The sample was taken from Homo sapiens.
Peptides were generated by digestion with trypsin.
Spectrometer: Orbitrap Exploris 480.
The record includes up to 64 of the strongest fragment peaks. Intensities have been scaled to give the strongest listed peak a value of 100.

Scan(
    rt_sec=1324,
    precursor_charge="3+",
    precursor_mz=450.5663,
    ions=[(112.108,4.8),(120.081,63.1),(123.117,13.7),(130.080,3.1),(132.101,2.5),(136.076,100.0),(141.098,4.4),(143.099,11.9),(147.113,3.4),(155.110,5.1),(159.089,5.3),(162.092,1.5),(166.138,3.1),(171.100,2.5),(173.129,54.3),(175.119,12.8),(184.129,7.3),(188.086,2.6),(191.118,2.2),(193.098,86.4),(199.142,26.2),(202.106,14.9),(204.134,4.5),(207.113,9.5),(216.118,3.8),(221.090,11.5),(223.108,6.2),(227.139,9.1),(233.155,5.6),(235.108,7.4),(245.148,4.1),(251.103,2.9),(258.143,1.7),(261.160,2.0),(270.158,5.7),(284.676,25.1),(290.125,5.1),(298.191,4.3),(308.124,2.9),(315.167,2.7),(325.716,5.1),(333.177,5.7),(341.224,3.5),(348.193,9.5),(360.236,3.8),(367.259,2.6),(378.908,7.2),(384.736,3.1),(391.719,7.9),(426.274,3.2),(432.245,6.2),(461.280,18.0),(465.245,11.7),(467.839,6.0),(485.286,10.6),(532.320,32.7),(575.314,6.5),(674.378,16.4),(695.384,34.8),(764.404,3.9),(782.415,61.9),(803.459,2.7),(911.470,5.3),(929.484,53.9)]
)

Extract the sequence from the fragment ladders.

The precursor has m/z 450.5663 and charge 3+, which gives a neutral mass of 1348.677 Da.

The y ions, taken from the C-terminus, build up from water plus a proton (19.018):
y1 175.119: +156.101 = R
y2 360.236: +185.117 = K(+57.02)
y3 461.280: +101.044 = T
y4 532.320: +71.040 = A
y5 695.384: +163.064 = Y
y6 782.415: +87.031 = S
y7 929.484: +147.069 = F
Beyond the last y ion, up to the whole peptide (MH+): 420.20 = a gap (residues unknown)

b fragments, read from the N-terminus, starting with one proton (1.007):
b2 221.090: +220.083 = tentatively G + Y, order unknown
b3 308.124: +87.034 = S

Between the cleavages of b 308.124 and y 929.484, by the precursor mass: 113.08 = L/I

What the steps support is {220.083}SLFSYATK(cam)R; they leave the rest open. Any L could be I.

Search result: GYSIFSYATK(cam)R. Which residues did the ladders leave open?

Gap 220.083 -> GY (220.085)
Its calculated mass is 1348.678 Da, and the precursor gives 1348.677.

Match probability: 0.90
Peak labels:
immonium Y	136.076
a2	193.098
immonium F	120.081
y6	782.415
y7	929.484
y5	695.384
y4	532.320
y3	461.280
y1	175.119
y7++	465.245
b2	221.090
FS-CO internal	207.113
y5++	348.193
FS internal	235.108
YS-CO internal	223.108
y7-H2O	911.470
y6-H2O	764.404
y2	360.236
YS internal	251.103
b3	308.124
IF internal	261.160